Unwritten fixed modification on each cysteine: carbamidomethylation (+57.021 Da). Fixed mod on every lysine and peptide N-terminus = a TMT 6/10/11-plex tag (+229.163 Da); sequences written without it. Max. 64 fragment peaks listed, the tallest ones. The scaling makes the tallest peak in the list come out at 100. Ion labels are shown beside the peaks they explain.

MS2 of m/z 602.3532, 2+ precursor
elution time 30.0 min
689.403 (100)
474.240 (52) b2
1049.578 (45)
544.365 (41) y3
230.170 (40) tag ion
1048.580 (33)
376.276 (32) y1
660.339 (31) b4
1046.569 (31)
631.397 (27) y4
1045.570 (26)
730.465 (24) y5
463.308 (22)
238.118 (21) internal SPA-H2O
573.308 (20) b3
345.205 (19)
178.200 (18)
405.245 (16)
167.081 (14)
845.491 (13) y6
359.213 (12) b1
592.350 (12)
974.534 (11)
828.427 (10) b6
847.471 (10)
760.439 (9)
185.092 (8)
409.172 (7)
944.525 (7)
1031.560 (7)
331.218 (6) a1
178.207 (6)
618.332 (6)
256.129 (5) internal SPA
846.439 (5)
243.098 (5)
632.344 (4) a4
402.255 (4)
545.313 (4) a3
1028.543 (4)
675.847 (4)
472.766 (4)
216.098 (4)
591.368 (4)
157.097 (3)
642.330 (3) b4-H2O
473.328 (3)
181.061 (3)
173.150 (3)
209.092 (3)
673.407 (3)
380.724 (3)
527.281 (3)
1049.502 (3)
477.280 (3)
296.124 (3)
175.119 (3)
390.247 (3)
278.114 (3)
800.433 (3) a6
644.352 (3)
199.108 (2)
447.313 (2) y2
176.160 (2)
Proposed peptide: EDVSPAK (confident, 99%)
Mods: only the fixed ones
Matched intensity: 42%
Backbone bonds with an ion: 6 of 6
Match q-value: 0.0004
Protein match: Protein OS-9 (Os9, Q8K2C7)
Observed mass: 1202.692 Da
Residues the ladder does not order: none

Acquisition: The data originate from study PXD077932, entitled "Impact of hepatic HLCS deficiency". Species sampled: Mus musculus. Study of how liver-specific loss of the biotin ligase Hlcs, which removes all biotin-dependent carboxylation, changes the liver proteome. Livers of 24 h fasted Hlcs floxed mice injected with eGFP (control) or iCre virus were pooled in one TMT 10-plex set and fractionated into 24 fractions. Experimental condition: run type: fraction series; material: liver; genotype: Hlcs floxed; time: 24 h fasted; tmt mix: eGFP-injected control and iCre-injected Hlcs liver knockout; fraction: 20. Proteolysis: trypsin. Spectra from Orbitrap Fusion Lumos, fragmentation method HCD.